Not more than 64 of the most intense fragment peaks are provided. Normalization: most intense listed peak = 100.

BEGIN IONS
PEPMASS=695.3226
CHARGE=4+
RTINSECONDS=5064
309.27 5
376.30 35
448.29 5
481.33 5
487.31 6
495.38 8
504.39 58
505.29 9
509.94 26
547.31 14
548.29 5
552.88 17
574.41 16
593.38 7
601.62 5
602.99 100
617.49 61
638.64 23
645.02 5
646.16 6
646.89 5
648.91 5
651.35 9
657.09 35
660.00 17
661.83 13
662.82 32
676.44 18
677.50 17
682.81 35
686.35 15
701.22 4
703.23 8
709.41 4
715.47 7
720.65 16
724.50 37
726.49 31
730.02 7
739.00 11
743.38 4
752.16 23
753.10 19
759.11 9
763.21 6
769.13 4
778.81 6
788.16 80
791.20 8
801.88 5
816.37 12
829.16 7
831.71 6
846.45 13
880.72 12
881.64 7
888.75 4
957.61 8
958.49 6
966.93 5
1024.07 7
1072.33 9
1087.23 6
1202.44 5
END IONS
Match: (tmt)-AFVEDS(ph)EDEDGAGEGGSSLLQK(tmt) - near certain
Calculated mass: 2777.2686 Da
Explained intensity: 60%
From protein: Protein KRI1 homolog (KRI1, Q8N9T8)
Residues: 166-187
Organism: Homo sapiens
Observed mass: 2777.261 Da
Residues the ladder does not order: A1-F2, D5-S6, D10-G11, G16-L19
Peaks accounted for:
y3++	309.27
y1	376.30
b2	448.29
y7++	481.33
y2-NH3	487.31
y2	504.39
y2 13C	505.29
y8++	509.94
b3	547.31
b3 13C	548.29
y9++	574.41
y10++	602.99
y3	617.49
y11++	638.64
b4	676.44
b11-H3PO4++	703.23
y13-H2O++	715.47
y13++	724.50
b12-H3PO4++	739.00
b11-H2O++	743.38
b11++	752.16
b12-H2O++	778.81
b12++	788.16
b13++	816.37
y15++	846.45
b14++	880.72
b6	958.49
b8	1202.44

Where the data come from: Origin (species): Homo sapiens. Sample conditions: strain: HEK293T; material: cells; extract: phosphopeptide enrichment (Fe-NTA); fraction: 3. The protease used was trypsin. Acquisition: CID on Orbitrap Fusion Lumos. MS2 resolution: low (0.5 m/z tolerance).